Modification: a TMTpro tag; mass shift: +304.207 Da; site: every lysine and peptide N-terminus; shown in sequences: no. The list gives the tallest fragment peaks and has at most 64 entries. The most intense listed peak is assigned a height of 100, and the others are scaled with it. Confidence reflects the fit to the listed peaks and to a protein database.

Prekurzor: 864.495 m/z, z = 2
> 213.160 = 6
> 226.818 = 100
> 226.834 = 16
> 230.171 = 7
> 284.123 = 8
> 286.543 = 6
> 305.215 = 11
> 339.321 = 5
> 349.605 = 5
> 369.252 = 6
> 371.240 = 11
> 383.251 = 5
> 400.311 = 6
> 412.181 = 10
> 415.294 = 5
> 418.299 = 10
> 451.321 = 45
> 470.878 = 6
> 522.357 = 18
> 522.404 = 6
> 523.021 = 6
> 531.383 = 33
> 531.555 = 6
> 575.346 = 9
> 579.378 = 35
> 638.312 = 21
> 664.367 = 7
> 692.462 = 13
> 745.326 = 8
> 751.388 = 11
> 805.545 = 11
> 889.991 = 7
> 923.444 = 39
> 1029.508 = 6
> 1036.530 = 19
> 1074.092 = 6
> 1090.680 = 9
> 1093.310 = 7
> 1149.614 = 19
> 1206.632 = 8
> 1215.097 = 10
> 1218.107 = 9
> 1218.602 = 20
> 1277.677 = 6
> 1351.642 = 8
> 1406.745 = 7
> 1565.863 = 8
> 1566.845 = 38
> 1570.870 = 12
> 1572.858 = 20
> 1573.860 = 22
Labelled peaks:
* 451.32 = y1
* 522.36 = y2
* 579.38 = y3
* 692.46 = y4
* 805.55 = y5
* 1090.68 = y8
* 638.31 = b2
* 751.39 = b3
* 923.44 = b5
* 1036.53 = b6
* 1149.61 = b7
* 1206.63 = b8
* 1277.68 = b9
* 305.22 = intact tag
Proposed peptides:
1) W(diox)DLGDILGAK 90%
Calculated mass: 1726.9751 Da
Share of listed intensity explained: 36%
Bonds covered: 7 of 9
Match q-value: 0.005
Precursor neutral mass: 1726.975 Da

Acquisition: Digestion was done with trypsin. The mass spectrometer used for acquisition was Orbitrap Fusion Lumos.